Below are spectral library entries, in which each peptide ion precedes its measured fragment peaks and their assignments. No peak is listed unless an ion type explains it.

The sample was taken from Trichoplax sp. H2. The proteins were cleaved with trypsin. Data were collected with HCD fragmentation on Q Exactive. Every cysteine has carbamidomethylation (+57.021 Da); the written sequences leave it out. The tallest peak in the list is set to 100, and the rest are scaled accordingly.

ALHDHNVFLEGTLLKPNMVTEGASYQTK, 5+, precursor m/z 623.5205
• 230.150 (4.45) "y2-H2O"
• 231.097 (28.64) "int TE"
• 233.164 (7.79) "int FL-CO"
• 243.133 (7.98) "int LE"
• 248.160 (18.98) "y2"
• 261.160 (4.27) "int FL"
• 292.128 (6.65) "int YQ"
• 340.199 (4.32) "int KPN"
• 343.143 (20.76) "int PNM"
• 344.661 (28.49) "b6(2+)"
• 358.207 (13.92) "y3-H2O"
• 359.192 (12.07) "y3-NH3"
• 376.218 (17.96) "y3"
• 379.161 (7.75) "int SYQ"
• 394.196 (46.56) "b7(2+)"
• 442.210 (4.39) "y8(2+)"
• 467.729 (44.17) "b8(2+)"
• 471.239 (20.41) "int KPNM"
• 492.735 (7.39) "y9(2+)"
• 524.272 (26.59) "b9(2+)"
• 539.282 (37.04) "y4"
• 574.271 (4.35) "b5"
• 588.792 (37.77) "b10(2+)"
• 617.301 (22.42) "b11(2+)"
• 626.314 (66.06) "y5"
• 658.823 (39.16) "b12-H2O(2+)"
• 667.826 (19.80) "b12(2+)"
• 688.318 (10.61) "b6"
• 697.346 (17.86) "y6"
• 715.360 (20.86) "b13-H2O(2+)"
• 736.360 (9.85) "y7-H2O"
• 754.373 (100.00) "y7"
• 780.912 (10.31) "b14(2+)"
• 787.383 (31.30) "b7"
• 865.405 (12.23) "y8-H2O"
• 883.414 (29.44) "y8"
• 934.452 (32.13) "b8"
• 942.000 (4.28) "b17-NH3(2+)"
• 950.508 (26.49) "b17(2+)"
• 966.446 (7.71) "y9-H2O"
• 984.464 (55.27) "y9"
• 1016.024 (17.43) "b18(2+)"
• 1047.536 (17.98) "b9"
• 1176.577 (8.32) "b10"
Confidence: 99%

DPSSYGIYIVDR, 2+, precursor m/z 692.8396
• 136.076 (59.25) "immonium Y"
• 175.119 (100.00) "y1"
• 185.092 (65.75) "a2"
• 213.087 (44.22) "b2"
• 282.106 (19.92) "b3-H2O"
• 369.140 (19.46) "b4-H2O"
• 389.215 (15.85) "y3"
• 502.304 (14.98) "y4"
• 665.361 (26.63) "y5"
• 835.468 (84.72) "y7"
• 998.526 (39.81) "y8"
• 1172.583 (21.91) "y10"
Confidence: 99%